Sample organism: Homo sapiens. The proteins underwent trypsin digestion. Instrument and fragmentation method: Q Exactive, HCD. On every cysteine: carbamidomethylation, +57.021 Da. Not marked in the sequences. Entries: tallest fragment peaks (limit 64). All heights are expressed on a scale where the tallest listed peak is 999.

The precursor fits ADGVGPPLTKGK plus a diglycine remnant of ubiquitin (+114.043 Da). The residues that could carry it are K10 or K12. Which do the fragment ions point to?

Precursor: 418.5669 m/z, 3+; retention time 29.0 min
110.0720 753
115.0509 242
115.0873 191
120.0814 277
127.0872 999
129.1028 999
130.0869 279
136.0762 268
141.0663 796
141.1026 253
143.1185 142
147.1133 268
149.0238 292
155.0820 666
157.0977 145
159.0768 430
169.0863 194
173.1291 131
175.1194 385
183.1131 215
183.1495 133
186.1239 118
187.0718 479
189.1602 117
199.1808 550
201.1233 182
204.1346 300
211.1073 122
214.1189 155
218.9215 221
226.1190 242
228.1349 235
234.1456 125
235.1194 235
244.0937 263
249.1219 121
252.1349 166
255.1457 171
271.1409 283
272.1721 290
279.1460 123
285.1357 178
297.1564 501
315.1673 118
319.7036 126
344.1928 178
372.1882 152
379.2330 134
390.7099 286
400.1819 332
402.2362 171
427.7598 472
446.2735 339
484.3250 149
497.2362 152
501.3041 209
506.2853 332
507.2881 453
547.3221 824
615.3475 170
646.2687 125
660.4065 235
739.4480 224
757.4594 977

A fit to y1 at 147.1133 and y2 at 204.1346 is obtained with K10 and not with K12. K10 is the site: ADGVGPPLTK(+114.04)GK.

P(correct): 99%
Labelled peaks: 147.1133 -> y1, 204.1346 -> y2, 446.2735 -> y3, 547.3221 -> y4, 660.4065 -> y5, 757.4594 -> y6, 379.2330 -> y6²⁺, 427.7598 -> y7²⁺, 187.0718 -> b2, 244.0937 -> b3, 400.1819 -> b5, 497.2362 -> b6, 129.1028 -> y1-H2O, 130.0869 -> y1-NH3, 186.1239 -> y2-H2O, 739.4480 -> y6-H2O, 159.0768 -> a2, 372.1882 -> a5, 214.1189 -> GVG internal, 252.1349 -> GPP internal